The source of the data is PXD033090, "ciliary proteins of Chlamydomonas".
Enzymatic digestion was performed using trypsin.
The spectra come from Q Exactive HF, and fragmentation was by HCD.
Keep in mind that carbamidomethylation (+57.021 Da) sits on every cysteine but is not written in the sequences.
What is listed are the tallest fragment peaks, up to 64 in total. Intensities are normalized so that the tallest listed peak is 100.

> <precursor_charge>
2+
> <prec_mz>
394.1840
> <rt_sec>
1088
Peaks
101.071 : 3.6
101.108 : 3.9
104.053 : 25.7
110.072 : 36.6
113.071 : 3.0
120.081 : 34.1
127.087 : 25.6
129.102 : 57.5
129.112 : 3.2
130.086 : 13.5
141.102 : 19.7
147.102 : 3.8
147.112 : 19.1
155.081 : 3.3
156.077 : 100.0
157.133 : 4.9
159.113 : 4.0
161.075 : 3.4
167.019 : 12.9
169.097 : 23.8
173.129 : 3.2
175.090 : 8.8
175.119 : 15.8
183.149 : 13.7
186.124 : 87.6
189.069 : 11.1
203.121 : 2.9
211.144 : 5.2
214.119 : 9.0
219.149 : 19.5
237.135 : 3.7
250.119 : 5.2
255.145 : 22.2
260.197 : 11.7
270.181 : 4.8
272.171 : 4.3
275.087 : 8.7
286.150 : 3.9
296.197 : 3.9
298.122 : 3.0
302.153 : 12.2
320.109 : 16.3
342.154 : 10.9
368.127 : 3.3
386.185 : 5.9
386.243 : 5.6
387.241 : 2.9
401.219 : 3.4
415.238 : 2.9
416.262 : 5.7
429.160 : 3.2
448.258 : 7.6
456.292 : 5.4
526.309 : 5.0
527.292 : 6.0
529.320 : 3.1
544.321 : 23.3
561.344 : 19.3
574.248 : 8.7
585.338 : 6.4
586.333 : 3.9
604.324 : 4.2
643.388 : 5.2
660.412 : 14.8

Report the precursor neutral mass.
The m/z less the proton mass (1.00728), all multiplied by 2, is 786.353 Da.

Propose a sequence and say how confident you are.
NVGMMVH 85%

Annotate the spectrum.
y1 = 156.077 | a2 = 186.124 | immonium H = 110.072 | immonium M = 104.053 | y2 = 255.145 | int GMM = 320.109 | b2 = 214.119 | y5 = 574.248 | y3 = 386.185 | y2-H2O = 237.135

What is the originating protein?
ATPase AAA-type core domain-containing protein (CHLRE_07g325762v5, A0A2K3DJI6), residues 614 to 620.

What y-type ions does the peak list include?
y1, y2, y3 and y5.

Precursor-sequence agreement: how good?
The theoretical value, m/z 394.1831, yields a relative error of +2.3 ppm.